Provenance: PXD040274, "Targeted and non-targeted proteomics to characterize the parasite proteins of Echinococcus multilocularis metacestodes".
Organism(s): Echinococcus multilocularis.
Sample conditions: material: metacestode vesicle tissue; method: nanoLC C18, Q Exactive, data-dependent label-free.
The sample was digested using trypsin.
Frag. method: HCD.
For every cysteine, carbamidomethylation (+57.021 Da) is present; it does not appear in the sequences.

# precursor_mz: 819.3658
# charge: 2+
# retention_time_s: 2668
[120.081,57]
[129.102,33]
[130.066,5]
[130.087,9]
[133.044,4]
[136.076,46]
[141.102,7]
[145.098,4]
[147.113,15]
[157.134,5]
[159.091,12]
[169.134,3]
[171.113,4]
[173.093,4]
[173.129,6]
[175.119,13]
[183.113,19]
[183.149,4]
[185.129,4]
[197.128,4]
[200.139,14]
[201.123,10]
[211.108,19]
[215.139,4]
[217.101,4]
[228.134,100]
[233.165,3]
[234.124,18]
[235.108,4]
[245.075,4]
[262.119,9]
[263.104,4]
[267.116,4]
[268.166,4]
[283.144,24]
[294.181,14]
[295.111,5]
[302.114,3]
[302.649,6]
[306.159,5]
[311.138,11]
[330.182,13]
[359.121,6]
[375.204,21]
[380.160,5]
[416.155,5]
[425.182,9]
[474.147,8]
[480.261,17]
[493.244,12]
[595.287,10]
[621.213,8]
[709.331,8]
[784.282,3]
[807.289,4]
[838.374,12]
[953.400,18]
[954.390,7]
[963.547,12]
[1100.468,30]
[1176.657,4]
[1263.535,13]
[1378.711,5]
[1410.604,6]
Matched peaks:
147.113  y1+
294.181  y2+
480.261  y3+
595.287  y4+
709.331  y5+
838.374  y6+
953.400  y7+
1100.468  y8+
1263.535  y9+
1410.604  y10+
228.134  b2+
375.204  b3+
129.102  y1-H2O+
130.087  y1-NH3+
211.108  b2-NH3+
200.139  a2+
234.124  internal NF-CO
235.108  internal FD-CO
262.119  internal NF
263.104  internal FD
283.144  internal FY-CO
302.114  internal DW
311.138  internal FY
359.121  internal DEN
416.155  internal NDW
425.182  internal NFY
474.147  internal DEND
120.081  imm(F)
136.076  imm(Y)
159.091  imm(W)
Best hit: INFYFDENDWFK - very strong
Modifications: none | Mass error: -1.7 ppm | Cleavages seen: 10 of 11 | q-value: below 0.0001 | Protein match: Phosphatase 2a inhibitor i2pp2a (EmuJ_000465500, A0A068XZ08) | Protein positions: 157-168 | Protein's organism: Echinococcus multilocularis | Order not shown by the fragments: I1-N2